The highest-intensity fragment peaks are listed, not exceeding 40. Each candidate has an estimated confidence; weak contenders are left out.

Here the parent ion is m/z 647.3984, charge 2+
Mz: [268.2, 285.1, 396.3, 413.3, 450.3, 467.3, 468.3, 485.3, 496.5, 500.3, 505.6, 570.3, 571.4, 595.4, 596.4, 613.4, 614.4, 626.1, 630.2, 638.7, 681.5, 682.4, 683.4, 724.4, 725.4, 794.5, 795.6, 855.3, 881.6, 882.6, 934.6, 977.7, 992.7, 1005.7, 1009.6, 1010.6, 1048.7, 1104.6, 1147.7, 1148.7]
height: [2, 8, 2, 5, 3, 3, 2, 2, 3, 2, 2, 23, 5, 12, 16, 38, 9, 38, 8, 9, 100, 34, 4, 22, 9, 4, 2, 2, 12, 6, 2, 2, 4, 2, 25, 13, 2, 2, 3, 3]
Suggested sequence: [Carbamyl]-LKQSLPPGLAVK
Est. probability: 50%
Not ruled out: LK[Carbamyl]QSLPPGLAVK, probability 40%
Same sequence; the site is what is uncertain.
Peak assignments for the first candidate:
mz,ion
681.5,y7+
794.5,y8+
881.6,y9+
1009.6,y10+
285.1,b2+
500.3,b4+
613.4,b5+
977.7,b9+
1048.7,b10+
1147.7,b11+
992.7,y10-NH3+
496.5,y10-H2O++
268.2,b2-NH3+
396.3,b3-NH3+
595.4,b5-H2O+
596.4,b5-NH3+
638.7,parent-H2O++
614.4,b5+ 13C
682.4,y7+ 13C
795.6,y8+ 13C
882.6,y9+ 13C
1010.6,y10+ 13C
1148.7,b11+ 13C

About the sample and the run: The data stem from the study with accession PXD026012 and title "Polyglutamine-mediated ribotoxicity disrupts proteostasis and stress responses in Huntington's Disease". Organisms in this study: Homo sapiens and Mus musculus. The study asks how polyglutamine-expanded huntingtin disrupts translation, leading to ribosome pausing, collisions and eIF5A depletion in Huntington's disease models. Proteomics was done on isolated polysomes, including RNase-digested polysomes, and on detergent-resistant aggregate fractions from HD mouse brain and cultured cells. Conditions of this sample: method: CID, ion trap MS/MS peak list (MaxQuant). Protease: trypsin. Fragment m/z values are accurate only to about 0.5.